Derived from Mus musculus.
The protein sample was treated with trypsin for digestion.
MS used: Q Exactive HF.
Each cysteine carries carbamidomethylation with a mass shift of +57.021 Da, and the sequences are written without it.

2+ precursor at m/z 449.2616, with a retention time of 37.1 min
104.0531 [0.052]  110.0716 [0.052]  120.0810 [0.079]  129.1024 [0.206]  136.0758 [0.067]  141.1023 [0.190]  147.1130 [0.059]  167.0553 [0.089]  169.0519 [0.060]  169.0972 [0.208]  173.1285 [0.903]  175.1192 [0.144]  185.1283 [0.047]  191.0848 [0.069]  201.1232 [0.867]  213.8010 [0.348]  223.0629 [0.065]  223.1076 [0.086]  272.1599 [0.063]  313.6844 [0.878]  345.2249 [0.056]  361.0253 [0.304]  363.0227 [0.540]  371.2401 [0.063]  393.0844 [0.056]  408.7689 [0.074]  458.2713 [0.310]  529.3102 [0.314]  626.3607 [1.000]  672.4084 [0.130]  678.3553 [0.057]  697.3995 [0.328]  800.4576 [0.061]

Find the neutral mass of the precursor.
(m/z − 1.00728) × 2 = 896.509 Da.

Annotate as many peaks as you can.
y1	175.1192
y3	371.2401
y4	458.2713
y5	529.3102
y6	626.3607
y6^2+	313.6844
y7	697.3995
b2	201.1232
b3	272.1599
a2	173.1285
internal AP-CO	141.1023
internal AP	169.0972
internal LA	185.1283

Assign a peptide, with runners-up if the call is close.
SLAPASPVR
Reliability: 0.99

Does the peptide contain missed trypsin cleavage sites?
No site was missed.